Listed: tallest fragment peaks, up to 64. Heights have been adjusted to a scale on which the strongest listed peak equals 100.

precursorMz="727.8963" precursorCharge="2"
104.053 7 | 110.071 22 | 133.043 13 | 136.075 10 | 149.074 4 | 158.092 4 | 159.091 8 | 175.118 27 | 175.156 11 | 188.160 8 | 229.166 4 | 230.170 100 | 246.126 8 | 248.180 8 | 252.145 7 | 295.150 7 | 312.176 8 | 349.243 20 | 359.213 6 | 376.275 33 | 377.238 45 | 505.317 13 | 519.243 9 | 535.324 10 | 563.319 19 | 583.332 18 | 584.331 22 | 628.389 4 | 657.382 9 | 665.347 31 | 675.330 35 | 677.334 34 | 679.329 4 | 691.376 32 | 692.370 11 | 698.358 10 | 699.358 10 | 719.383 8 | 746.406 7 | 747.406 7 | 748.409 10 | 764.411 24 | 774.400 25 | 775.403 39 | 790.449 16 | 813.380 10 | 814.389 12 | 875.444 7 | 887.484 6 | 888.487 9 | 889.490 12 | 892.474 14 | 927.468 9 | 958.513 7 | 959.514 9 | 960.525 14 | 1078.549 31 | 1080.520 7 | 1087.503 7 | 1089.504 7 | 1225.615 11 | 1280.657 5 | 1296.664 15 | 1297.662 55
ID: [TMT6plex]-FWQVC[Carbamidomethyl]EK[TMT6plex]
Posterior probability: 99%
Could also be: -
Measured neutral mass: 1453.778 Da
Stretches of unproven order: none
Explained peaks:
133.043 imm C(cam)
159.091 imm W
230.170 tag ion
349.243 a(1)
376.275 y(1)
377.238 b(1)
505.317 y(2)
535.324 a(2)
563.319 b(2)
665.347 y(3)
691.376 b(3)
719.383 parent-NH3++
746.406 y(4)-H2O
764.411 y(4)
790.449 b(4)
875.444 y(5)-NH3
892.474 y(5)
1078.549 y(6)

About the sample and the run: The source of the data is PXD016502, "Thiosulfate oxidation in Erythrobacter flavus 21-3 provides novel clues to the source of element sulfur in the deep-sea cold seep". Source organism: Qipengyuania flava. The sample: strain: 21-3; genome: CP032228; material: cells; genotype: wild type; medium: 2216E marine broth in artificial seawater. Cleaved with trypsin. MS instrument: Q Exactive Plus | fragmentation: HCD.